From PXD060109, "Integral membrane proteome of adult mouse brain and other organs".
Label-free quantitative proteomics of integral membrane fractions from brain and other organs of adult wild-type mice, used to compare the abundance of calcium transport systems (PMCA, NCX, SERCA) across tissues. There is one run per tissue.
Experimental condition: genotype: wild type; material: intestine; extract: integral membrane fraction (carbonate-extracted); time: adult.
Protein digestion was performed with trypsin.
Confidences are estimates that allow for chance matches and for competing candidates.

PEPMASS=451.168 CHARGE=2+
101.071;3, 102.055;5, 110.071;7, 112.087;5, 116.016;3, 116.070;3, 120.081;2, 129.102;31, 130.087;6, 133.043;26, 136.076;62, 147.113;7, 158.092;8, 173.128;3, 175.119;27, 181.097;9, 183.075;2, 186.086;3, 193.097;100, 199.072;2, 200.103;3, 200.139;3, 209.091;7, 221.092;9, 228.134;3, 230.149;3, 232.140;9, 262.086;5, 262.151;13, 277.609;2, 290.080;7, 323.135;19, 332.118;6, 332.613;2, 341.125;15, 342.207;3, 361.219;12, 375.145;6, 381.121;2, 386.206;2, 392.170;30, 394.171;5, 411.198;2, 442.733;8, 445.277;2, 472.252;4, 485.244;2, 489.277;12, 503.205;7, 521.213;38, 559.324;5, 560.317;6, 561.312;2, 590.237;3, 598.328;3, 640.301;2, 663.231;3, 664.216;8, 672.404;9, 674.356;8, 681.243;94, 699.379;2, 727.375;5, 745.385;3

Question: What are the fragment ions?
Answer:
- 175.119: y1 +R
- 232.140: y2 +G
- 392.170: y3 +C[+57.0215]
- 521.213: y4 +E
- 681.243: y5 +C[+57.0215]
- 341.125: y5++
- 221.092: b2 +GY
- 381.121: b3 +C[+57.0215]
- 158.092: y1-NH3
- 375.145: y3-NH3
- 503.205: y4-H2O
- 663.231: y5-H2O
- 664.216: y5-NH3
- 332.118: y5-H2O++
- 332.613: y5-NH3++
- 193.097: a2
- 262.086: internal-C[+57.0215]E-CO
- 290.080: internal-C[+57.0215]E
- 102.055: imm(E)
- 112.087: imm(R-NH3)
- 133.043: imm(C(cam))
- 136.076: imm(Y)

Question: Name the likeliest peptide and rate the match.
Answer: GYC[+57.0215]EC[+57.0215]GR
Probability correct: 0.99